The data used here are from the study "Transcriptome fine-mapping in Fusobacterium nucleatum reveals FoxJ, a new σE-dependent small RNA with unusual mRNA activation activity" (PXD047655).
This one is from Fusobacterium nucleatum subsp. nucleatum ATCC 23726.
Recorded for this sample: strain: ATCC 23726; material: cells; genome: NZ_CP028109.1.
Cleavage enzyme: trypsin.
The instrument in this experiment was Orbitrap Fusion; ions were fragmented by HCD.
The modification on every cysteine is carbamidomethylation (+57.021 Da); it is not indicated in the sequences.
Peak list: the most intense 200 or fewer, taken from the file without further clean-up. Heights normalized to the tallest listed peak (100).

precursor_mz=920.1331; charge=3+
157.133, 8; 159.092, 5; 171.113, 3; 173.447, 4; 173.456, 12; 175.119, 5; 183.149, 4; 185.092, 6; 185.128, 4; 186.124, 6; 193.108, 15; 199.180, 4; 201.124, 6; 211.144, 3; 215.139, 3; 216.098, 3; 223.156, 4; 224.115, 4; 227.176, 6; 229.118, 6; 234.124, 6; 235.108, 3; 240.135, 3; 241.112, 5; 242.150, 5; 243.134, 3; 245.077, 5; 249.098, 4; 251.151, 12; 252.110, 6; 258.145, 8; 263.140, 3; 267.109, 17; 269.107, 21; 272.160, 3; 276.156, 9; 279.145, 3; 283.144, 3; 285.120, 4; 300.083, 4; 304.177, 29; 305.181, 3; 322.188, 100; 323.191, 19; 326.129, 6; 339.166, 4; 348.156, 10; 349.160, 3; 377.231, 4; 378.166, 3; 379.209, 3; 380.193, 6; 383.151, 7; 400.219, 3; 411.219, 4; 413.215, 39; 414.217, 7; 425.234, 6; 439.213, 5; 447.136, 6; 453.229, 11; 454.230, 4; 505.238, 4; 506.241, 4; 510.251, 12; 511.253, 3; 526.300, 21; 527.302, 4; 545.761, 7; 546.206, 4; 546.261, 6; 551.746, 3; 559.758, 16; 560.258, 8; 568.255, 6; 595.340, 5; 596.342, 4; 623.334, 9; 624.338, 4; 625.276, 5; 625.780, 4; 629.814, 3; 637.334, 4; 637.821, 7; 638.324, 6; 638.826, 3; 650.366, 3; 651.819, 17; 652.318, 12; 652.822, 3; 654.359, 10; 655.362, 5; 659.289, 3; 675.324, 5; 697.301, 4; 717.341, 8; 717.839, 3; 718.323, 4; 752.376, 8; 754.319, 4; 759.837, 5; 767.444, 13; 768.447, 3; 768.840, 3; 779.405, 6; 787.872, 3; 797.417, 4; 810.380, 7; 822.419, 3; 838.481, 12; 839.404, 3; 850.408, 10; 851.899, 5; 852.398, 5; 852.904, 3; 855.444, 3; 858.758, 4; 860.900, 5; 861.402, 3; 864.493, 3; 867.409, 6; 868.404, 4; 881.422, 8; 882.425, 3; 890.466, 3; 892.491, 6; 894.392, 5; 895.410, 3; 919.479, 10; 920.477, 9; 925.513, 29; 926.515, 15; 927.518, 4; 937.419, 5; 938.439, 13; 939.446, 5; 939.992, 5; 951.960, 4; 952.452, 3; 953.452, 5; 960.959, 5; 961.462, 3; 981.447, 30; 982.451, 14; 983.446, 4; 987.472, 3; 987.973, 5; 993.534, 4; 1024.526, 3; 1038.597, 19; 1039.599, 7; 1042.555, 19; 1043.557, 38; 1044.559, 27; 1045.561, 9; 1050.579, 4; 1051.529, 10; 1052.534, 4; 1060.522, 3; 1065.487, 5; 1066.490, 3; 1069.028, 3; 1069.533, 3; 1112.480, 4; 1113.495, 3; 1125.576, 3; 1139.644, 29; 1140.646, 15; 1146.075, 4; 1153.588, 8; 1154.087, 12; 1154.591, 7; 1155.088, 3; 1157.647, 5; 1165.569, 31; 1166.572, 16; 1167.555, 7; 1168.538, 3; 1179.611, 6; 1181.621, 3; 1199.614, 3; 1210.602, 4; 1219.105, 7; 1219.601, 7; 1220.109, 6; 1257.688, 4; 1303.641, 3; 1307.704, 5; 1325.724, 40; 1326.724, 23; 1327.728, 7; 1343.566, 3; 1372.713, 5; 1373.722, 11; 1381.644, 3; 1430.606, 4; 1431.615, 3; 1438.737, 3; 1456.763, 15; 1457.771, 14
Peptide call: ALHMGIEEGINHMWTISALQLHEK (secure)
Modifications: none
Error: +1.6 ppm
Bond coverage: 21 of 23
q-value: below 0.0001
Protein match: Glucosamine-6-phosphate deaminase (nagB, Q8REG1)
Protein positions: 210-233
Organism: Fusobacterium nucleatum
Neutral mass: 2757.377 Da
Order not shown by the fragments: A1-L2, E23-K24
Ion assignments: 157.133: a(2), 159.092: immonium W, 171.113: internal GI, 185.128: b(2), 201.124: internal IS, 215.139: internal TI, 223.156: internal LH-CO, 224.115: internal NH-CO, 241.112: internal HM-CO, 242.150: internal LQ, 243.134: internal IE, 249.098: internal HE-H2O, 251.151: internal LH, 252.110: internal NH, 258.145: y(2)-H2O, 267.109: internal HE, 269.107: internal HM, 272.160: internal ISA, 276.156: y(2), 304.177: b(3)-H2O, 305.181: b(3)-H2O isotope, 322.188: b(3), 323.191: b(3) isotope, 326.129: internal HMG, 379.209: internal QLH, 380.193: internal LHE, 383.151: internal NHM, 400.219: internal SALQ, 413.215: y(3), 414.217: y(3) isotope, 425.234: a(4), 439.213: internal LHMG, 453.229: b(4), 454.230: b(4) isotope, 510.251: b(5), 511.253: b(5) isotope, 526.300: y(4), 527.302: y(4) isotope, 595.340: a(6), 596.342: a(6) isotope, 623.334: b(6), 624.338: b(6) isotope, 637.334: y(5)-NH3, 651.819: b(12)++, 652.318: b(12)++ isotope, 652.822: b(12)++ 2nd isotope, 654.359: y(5), 655.362: y(5) isotope, 717.341: b(13)++, 717.839: b(13)++ isotope, 752.376: b(7), 767.444: y(6), 768.447: y(6) isotope, 797.417: y(13)++, 810.380: b(14)++, 838.481: y(7), 851.899: b(15)-H2O++, 852.398: b(15)-H2O++ isotope, 852.904: b(15)-H2O++ 2nd isotope, 858.758: y(22)+++, 860.900: b(15)++, 861.402: b(15)++ isotope, 881.422: b(8), 882.425: b(8) isotope, 925.513: y(8), 926.515: y(8) isotope, 927.518: y(8) 2nd isotope, 938.439: b(9), 939.446: b(9) isotope, 951.960: b(17)-H2O++, 960.959: b(17)++, 961.462: b(17)++ isotope, 987.472: b(18)-H2O++, 987.973: b(18)-NH3++, 1038.597: y(9), 1039.599: y(9) isotope, 1051.529: b(10), 1052.534: b(10) isotope, 1139.644: y(10), 1140.646: y(10) isotope, 1153.588: y(20)++, 1154.087: y(20)++ isotope, 1154.591: y(20)++ 2nd isotope, 1155.088: y(20)++ 3rd isotope, 1165.569: b(11), 1166.572: b(11) isotope, 1210.602: y(21)-NH3++, 1219.105: y(21)++, 1219.601: y(21)++ isotope, 1220.109: y(21)++ 2nd isotope, 1307.704: y(11)-H2O, 1325.724: y(11), 1326.724: y(11) isotope, 1327.728: y(11) 2nd isotope, 1456.763: y(12), 1457.771: y(12) isotope